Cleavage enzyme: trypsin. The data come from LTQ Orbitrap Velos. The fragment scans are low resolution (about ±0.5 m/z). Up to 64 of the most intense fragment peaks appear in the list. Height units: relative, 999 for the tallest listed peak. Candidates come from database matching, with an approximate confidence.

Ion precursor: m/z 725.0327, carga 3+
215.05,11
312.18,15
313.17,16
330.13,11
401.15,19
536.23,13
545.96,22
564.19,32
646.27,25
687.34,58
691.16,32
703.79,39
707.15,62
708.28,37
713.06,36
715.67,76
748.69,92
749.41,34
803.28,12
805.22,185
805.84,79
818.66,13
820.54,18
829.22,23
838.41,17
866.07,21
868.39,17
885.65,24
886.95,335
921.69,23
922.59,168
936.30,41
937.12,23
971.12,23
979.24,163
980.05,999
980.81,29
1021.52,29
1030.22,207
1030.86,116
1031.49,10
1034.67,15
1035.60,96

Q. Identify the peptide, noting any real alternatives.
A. ITDAYLDQYLWYEADK[Label:2H(4)]R[Label:13C(6)]
How sure: very strong
Runners-up: -

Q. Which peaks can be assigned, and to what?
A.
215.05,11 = ?
312.18,15 = ?
313.17,16 = ?
330.13,11 = ?
401.15,19 = ?
536.23,13 = ?
545.96,22 = y_8++
564.19,32 = b_5
646.27,25 = ?
687.34,58 = ?
691.16,32 = ?
703.79,39 = ?
707.15,62 = ?
708.28,37 = ?
713.06,36 = ?
715.67,76 = ?
748.69,92 = y_11++
749.41,34 = ?
803.28,12 = ?
805.22,185 = y_12++
805.84,79 = ?
818.66,13 = ?
820.54,18 = ?
829.22,23 = ?
838.41,17 = ?
866.07,21 = ?
868.39,17 = ?
885.65,24 = ?
886.95,335 = y_13++
921.69,23 = ?
922.59,168 = y_14++
936.30,41 = ?
937.12,23 = ?
971.12,23 = y_15-H2O++
979.24,163 = ?
980.05,999 = y_15++
980.81,29 = ?
1021.52,29 = y_16-H2O++
1030.22,207 = y_16++
1030.86,116 = ?
1031.49,10 = ?
1034.67,15 = ?
1035.60,96 = ?

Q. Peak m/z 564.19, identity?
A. It is b_5 at m/z 564.19: the first 5 residues (ITDAY), charge 1+.

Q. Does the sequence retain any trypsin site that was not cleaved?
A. Count: 0.

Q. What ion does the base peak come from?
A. The peak at m/z 980.05 is the ion y_15++, which here means the last 15 residues (DAYLDQYLWYEADKR), charge 2+.

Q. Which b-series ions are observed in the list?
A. b5.